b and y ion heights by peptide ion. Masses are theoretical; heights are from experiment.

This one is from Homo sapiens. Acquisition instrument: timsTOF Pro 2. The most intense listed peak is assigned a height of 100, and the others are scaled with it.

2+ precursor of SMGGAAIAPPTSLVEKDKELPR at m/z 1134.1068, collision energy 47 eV
475.20:89 b6
588.28:33 b7
642.39:93 y5
659.32:62 b8
756.37:96 b9
757.42:100 y6
1608.90:49 y14

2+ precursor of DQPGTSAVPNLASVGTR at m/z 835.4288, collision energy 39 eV
244.09:45 b2
276.17:7 y2
333.19:63 y3
341.15:24 b3
398.17:15 b4
432.26:16 y4
499.21:44 b5
519.29:43 y5
586.25:58 b6
590.33:30 y6
657.28:57 b7
703.41:10 y7
756.35:100 b8
817.45:14 y8
853.41:11 b9
914.51:89 y9
967.45:26 b10
1013.57:54 y10
1080.53:7 b11
1084.61:26 y11
1171.64:17 y12
1272.69:10 y13
1329.71:12 y14
1337.67:12 b14
1394.69:9 b15
1426.76:23 y15

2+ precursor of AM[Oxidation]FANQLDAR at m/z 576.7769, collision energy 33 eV
219.08:22 b2
246.16:82 y2
366.15:88 b3
437.19:60 b4
474.27:89 y4
602.33:75 y5
679.29:47 b6
716.37:100 y6
787.41:71 y7
907.40:85 b8
934.47:71 y8

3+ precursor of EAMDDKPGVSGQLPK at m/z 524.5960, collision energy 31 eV
244.17:53 y2
357.25:45 y3
394.17:45 b7^2
441.76:70 y9^2
505.80:50 y10^2
515.73:29 b10^2
542.33:35 y5
563.32:38 y11^2
620.83:85 y12^2
629.36:100 y6
686.35:83 y13^2
690.28:31 b6
721.87:46 y14^2
728.43:27 y7
785.45:38 y8
787.33:23 b7
882.50:47 y9

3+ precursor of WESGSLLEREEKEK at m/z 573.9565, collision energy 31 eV
316.13:36 b2
530.79:48 y8^2
630.84:38 y10^2
659.35:61 y11^2
662.34:41 y5
702.87:75 y12^2
767.39:100 y13^2
818.44:15 y6

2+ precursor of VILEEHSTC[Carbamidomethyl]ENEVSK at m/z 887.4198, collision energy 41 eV
576.30:69 y5
584.33:64 b5
705.34:97 y6
721.39:61 b6
909.47:47 b8
966.42:44 y8
1053.45:100 y9
1190.51:56 y10
1198.54:69 b10

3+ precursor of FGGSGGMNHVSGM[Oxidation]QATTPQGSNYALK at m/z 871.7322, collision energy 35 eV
406.17:100 b5
489.26:80 y9^2
494.30:27 y4
618.25:73 b13^2
682.28:64 b14^2
695.37:39 y6
717.80:57 b15^2
752.39:51 y7
768.32:52 b16^2
818.85:52 b17^2
845.34:9 b9
880.45:52 y8
977.51:76 y9
1003.43:26 b21^2
1078.55:52 y10
1179.60:44 y11
1235.49:35 b13
1250.64:39 y12